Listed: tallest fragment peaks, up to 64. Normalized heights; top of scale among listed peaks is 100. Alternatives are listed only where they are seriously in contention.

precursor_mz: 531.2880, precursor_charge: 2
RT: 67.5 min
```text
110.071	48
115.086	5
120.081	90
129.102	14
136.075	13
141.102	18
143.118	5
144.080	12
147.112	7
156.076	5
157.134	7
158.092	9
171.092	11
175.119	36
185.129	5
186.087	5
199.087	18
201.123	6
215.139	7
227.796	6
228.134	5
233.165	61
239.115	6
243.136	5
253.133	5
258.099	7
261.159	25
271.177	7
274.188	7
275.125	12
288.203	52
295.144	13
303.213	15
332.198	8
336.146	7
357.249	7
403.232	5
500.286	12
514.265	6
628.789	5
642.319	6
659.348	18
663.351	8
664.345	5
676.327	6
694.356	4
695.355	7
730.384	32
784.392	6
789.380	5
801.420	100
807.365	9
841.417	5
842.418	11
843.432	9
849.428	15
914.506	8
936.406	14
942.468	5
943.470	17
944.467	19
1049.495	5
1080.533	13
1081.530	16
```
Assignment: FLAAQQDLR 0.99
Modifications: none
Chemical formula: C47H76N14O14
Share of listed intensity explained: 51%
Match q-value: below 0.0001
Species: Mus musculus
Observed mass: 1060.561 Da
Order taken from the database: none
Peak annotations: y7 801.42, F immonium 120.08, a2 233.17, y2 288.20, y1 175.12, y6 730.38, b2 261.16, b6 659.35, y1-NH3 158.09, y8 914.51, b3 332.20, y2-NH3 271.18, internal-LA-CO 157.13, b6-NH3 642.32, b5-NH3 514.27, y7-NH3 784.39, internal-LA 185.13, b4 403.23
Another precursor seems to contribute: EDINAIEMEEDKR (3+, m/z 531.24): y2 303.21, y5 676.33, y6 807.37, y7 936.41, y8 1049.50

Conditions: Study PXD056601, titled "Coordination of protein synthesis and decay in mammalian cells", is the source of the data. Sample source (organism): Mus musculus. The proteins underwent trypsin digestion. Run on Orbitrap Exploris 480, fragmented with HCD.